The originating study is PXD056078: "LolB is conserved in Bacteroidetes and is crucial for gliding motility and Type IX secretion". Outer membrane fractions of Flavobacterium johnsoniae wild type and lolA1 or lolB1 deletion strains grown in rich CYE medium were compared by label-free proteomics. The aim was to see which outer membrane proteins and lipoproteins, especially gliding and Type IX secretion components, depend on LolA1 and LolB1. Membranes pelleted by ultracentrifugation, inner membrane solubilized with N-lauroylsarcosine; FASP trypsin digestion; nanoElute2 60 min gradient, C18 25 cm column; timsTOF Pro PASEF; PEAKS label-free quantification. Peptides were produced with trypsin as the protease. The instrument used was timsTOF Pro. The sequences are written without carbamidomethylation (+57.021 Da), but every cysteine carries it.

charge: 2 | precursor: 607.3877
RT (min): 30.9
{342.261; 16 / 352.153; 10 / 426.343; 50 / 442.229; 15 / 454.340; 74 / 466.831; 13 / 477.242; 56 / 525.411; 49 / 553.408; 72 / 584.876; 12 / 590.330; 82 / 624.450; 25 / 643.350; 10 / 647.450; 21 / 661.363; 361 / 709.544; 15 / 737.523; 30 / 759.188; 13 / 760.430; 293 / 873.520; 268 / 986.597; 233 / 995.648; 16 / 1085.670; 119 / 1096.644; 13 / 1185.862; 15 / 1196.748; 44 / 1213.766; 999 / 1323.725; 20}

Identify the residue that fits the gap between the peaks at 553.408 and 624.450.
Peak-to-peak difference 71.042; matches alanine (A), residue mass 71.037.

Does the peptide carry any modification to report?
Nope.

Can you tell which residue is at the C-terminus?
Residue: arginine (R).

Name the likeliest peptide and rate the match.
KVLLVAITSNR (99%)

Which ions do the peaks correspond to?
477.24 = y4, 590.33 = y5 +I, 661.36 = y6 +A, 760.43 = y7 +V, 873.52 = y8 +L, 986.60 = y9 +L, 1085.67 = y10 +V, 454.34 = b4, 553.41 = b5 +V, 624.45 = b6 +A, 737.52 = b7 +I, 643.35 = y6-H2O, 426.34 = a4, 525.41 = a5, 1213.77 = precursor